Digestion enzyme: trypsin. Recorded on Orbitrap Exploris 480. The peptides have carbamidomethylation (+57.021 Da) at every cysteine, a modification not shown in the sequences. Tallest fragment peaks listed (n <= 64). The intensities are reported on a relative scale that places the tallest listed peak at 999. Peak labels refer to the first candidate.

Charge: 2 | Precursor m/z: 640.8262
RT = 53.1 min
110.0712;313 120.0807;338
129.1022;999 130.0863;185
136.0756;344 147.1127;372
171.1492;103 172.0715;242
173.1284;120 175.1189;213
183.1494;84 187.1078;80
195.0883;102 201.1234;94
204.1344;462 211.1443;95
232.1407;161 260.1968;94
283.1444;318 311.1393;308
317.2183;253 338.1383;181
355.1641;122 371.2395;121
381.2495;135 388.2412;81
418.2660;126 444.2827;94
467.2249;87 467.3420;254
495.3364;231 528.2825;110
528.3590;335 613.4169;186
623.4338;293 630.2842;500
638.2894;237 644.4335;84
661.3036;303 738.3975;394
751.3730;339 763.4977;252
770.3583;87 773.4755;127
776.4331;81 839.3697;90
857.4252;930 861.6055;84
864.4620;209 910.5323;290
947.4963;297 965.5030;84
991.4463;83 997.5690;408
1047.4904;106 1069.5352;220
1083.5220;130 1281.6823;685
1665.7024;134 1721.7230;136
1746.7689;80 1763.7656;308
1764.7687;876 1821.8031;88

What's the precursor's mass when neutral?
Neutral mass = 2 × (m/z − 1.00728) = 1279.638 Da.

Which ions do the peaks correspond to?
175.1189: y1
467.2249: y3
661.3036: y5
857.4252: y7
311.1393: b2
283.1444: a2
110.0712: Imm-H
120.0807: Imm-F
136.0756: Imm-Y

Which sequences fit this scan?
YFIPVHGEYR - 95%

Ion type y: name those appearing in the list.
y1, y3, y5 and y7.

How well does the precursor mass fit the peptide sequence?
+2.3 ppm, based on a calculated m/z of 640.8248.

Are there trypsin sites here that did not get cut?
Count: 0.

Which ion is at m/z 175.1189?
The signal at m/z 175.1189 corresponds to y1, namely the last residue (R), charge 1+.